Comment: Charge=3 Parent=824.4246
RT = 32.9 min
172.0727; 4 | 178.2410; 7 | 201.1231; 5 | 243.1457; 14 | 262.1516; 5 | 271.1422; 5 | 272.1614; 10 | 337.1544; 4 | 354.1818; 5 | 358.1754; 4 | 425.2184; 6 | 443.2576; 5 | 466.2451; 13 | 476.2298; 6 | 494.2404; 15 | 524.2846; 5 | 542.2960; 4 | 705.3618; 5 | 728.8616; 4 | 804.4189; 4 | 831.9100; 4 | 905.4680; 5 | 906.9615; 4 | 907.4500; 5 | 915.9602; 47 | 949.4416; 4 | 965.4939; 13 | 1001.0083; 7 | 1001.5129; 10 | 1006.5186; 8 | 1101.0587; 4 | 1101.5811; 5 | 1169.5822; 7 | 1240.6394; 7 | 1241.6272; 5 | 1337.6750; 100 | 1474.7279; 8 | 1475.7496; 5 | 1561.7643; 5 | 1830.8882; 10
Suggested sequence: GGGVSLAVPATSHPAYTTVTVNESR
Confidence in the match: 0.99
Other contenders: none
Chemical formula: C106H171N31O37
Calculated monoisotopic mass: 2470.2452 Da
Error: +2.7 ppm
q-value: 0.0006
Stretches of unproven order: P9-A10, T20-E23, S24-R25
Peak annotations: y2+ +SR at 262.1516; y6+ at 705.3618; y7+ +V at 804.4189; y8+ +T at 905.4680; y9+ +T at 1006.5186; y10+ +Y at 1169.5822; y11+ +A at 1240.6394; y12+ +P at 1337.6750; y13+ +H at 1474.7279; y14+ +S at 1561.7643; y15++ +T at 831.9100; y17+ +PA at 1830.8882; y17++ at 915.9602; y18++ +V at 965.4939; y19++ +A at 1001.0083; y21++ +SL at 1101.0587; b3+ +GGG at 172.0727; b4+ +V at 271.1422; b5+ +S at 358.1754; b7+ +LA at 542.2960; y13-H2O++ at 728.8616; y17-H2O++ at 906.9615; y17-NH3++ at 907.4500; b7-H2O+ at 524.2846; a4+ at 243.1457; internal SL at 201.1231; internal SLA at 272.1614; internal PATSH at 494.2404; y19++ M+1 at 1001.5129

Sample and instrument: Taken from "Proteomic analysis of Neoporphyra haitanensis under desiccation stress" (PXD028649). Biological source: Pyropia haitanensis. Freeze-dried thalli lysed in SDT buffer, acetone-precipitated, trypsin-digested, desalted; peptides fractionated and analysed by nano-LC (Easy-nLC 1200, PepMap C18) MS/MS on an Orbitrap Fusion Lumos; label-free quantification. The sample: material: thalli; treatment: hydrated (control). Enzymatic digestion was performed using trypsin. The fragmentation method was HCD, and the measurements were made on Orbitrap Fusion Lumos.